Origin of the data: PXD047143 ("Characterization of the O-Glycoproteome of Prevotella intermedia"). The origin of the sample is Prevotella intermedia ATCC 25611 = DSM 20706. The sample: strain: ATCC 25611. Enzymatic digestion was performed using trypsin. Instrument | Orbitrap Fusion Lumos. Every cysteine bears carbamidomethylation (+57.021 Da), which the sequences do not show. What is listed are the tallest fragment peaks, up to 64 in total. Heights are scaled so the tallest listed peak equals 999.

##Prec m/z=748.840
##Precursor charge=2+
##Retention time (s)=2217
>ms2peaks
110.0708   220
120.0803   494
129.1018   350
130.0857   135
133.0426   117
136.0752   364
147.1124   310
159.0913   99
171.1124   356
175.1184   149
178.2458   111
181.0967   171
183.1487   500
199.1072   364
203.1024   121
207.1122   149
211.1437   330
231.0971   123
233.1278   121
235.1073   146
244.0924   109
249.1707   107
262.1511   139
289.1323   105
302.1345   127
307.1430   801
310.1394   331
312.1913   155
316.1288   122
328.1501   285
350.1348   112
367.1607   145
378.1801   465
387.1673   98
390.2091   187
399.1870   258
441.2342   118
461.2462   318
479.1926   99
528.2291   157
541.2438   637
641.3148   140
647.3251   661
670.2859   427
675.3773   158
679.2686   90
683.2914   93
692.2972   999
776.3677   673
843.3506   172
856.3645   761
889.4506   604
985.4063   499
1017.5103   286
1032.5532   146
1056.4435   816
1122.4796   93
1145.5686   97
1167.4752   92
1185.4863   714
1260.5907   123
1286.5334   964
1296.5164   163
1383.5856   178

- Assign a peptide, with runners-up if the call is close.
  * LPTEAEWEYACK: 0.99

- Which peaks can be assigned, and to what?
  129.1018  y1-H2O
130.0857  y1-NH3
133.0426  Imm-C(cam)
136.0752  Imm-Y
147.1124  y1
159.0913  Imm-W
171.1124  internal PT-CO
181.0967  internal PT-H2O
183.1487  a2
199.1072  internal PT
203.1024  internal TE-CO
211.1437  b2
231.0971  internal TE
289.1323  y2-H2O
302.1345  internal TEA
307.1430  y2
310.1394  internal PTE-H2O
312.1913  b3
316.1288  internal EW
328.1501  internal PTE
378.1801  y3
387.1673  internal AEW
399.1870  internal PTEA
441.2342  b4
479.1926  internal WEY
528.2291  internal PTEAE
541.2438  y4
641.3148  b6
670.2859  y5
683.2914  y11-H2O^2
692.2972  y11^2
856.3645  y6
985.4063  y7
1056.4435  y8
1167.4752  y9-H2O
1185.4863  y9
1286.5334  y10
1383.5856  y11
Apparently also in the isolation window: FSDQQLEWAQSR/2 at m/z 747.85, with y1 175.1184, b2 235.1073, y2 262.1511, b3 350.1348, y3 390.2091, y4 461.2462, y5 647.3251, y6 776.3677, y7 889.4506, y8 1017.5103, y9 1145.5686, y10 1260.5907